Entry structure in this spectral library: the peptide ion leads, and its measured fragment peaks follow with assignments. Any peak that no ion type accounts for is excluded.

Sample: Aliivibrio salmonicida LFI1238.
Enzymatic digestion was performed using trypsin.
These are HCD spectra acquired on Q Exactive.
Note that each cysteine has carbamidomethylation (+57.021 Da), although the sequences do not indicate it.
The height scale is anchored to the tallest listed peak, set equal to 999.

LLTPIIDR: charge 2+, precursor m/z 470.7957
70.066	136	Imm-P
74.061	92	Imm-T
86.097	999	Imm-L/I
112.087	11	Imm-R-NH3
158.092	15	y1-NH3
171.113	42	internal-TP-CO
175.119	168	y1
181.097	40	internal-TP-H2O
183.149	68	internal-PI-CO
187.144	190	internal-LT-CO
199.108	27	internal-TP
199.180	485	a2
211.144	56	internal-PI
215.139	77	internal-LT
227.175	350	b2
273.120	10	y2-NH3
290.146	22	y2
294.181	13	internal-LTP-H2O
307.187	238	y5++
312.191	12	internal-LTP
328.223	48	b3
348.705	78	y6-H2O++
357.711	54	y6++
386.203	13	y3-NH3
403.230	113	y3
405.248	29	y7-H2O++
516.314	93	y4
613.367	214	y5
714.414	80	y6
Reliability: high

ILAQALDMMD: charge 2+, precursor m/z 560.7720
84.045	89	Imm-Q-NH3
86.097	999	Imm-L/I
88.040	46	Imm-D
101.071	101	Imm-Q
104.053	543	Imm-M
116.035	21	y1-H2O
134.045	110	y1
157.134	53	internal-LA-CO
185.128	61	internal-LA
199.180	83	a2
200.103	44	internal-AQ
201.123	24	internal-LD-CO
227.175	64	b2
229.118	22	internal-LD
247.074	35	y2-H2O
265.085	87	y2
271.139	24	internal-AQA
298.212	27	b3
300.155	29	internal-ALD
313.187	27	internal-LAQ
384.224	33	internal-LAQA
497.308	27	b5
Reliability: high

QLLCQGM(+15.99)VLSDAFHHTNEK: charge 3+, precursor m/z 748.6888
214.155	999	a2
224.139	317	b2-H2O
242.150	583	b2
304.133	223	internal-GM(+15.99)V
338.208	348	b3-NH3
355.234	485	b3
390.197	236	y3
491.247	483	y4
492.242	225	y8++
610.297	220	y5-H2O
628.305	694	y5
649.810	384	y11++
699.342	230	y12++
765.364	470	y6
801.376	233	y14++
856.888	248	y15-NH3++
983.469	269	y8
1098.499	276	y9
1185.528	686	y10
1298.609	363	y11
Reliability: high

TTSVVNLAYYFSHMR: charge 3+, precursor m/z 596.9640
136.076	805	Imm-Y
159.113	505	internal-SV-CO
169.097	93	internal-SV-H2O
175.108	810	a2
175.119	545	y1
185.092	335	b2-H2O
186.124	120	internal-VN-CO
187.108	454	internal-SV
200.139	251	internal-NL-CO
203.103	513	b2
214.119	563	internal-VN
228.134	292	internal-NL
272.124	330	b3-H2O
286.176	135	internal-SVV
299.171	189	internal-NLA
306.159	141	y2
313.187	119	internal-VVN
327.203	211	internal-VNL
371.192	95	b4-H2O
398.240	114	internal-VNLA
400.219	101	internal-SVVN
443.218	158	y3
502.226	86	y7++
530.251	404	y4
537.746	81	y8++
677.318	643	y5
840.382	760	y6
1003.446	999	y7
1074.483	856	y8
1187.567	208	y9
1301.611	230	y10
Reliability: high

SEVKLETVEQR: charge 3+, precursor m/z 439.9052
101.071	37	Imm-Q
102.055	231	Imm-E
112.087	36	Imm-R-NH3
158.092	91	y1-NH3
173.128	123	internal-TV-CO
175.119	267	y1
183.113	109	internal-TV-H2O
189.087	999	a2
201.123	144	internal-TV
217.082	579	b2
228.171	230	internal-VK
286.151	132	y2-NH3
303.177	697	y2
316.151	56	b3
341.255	56	internal-VKL
371.229	36	internal-KLE
414.209	130	y3-H2O
415.189	37	y3-NH3
432.220	783	y3
470.296	37	internal-EVKL
472.276	65	internal-KLET
492.777	49	y8-H2O++
501.783	165	y8++
531.289	274	y4
539.318	54	b5-H2O
542.312	35	y9-H2O++
551.317	120	y9++
557.328	66	b5
632.336	299	y5
686.371	40	b6
743.367	63	y6-H2O
761.379	237	y6
769.410	74	b7-H2O
787.418	67	b7
856.452	55	y7-H2O
874.463	384	y7
Reliability: high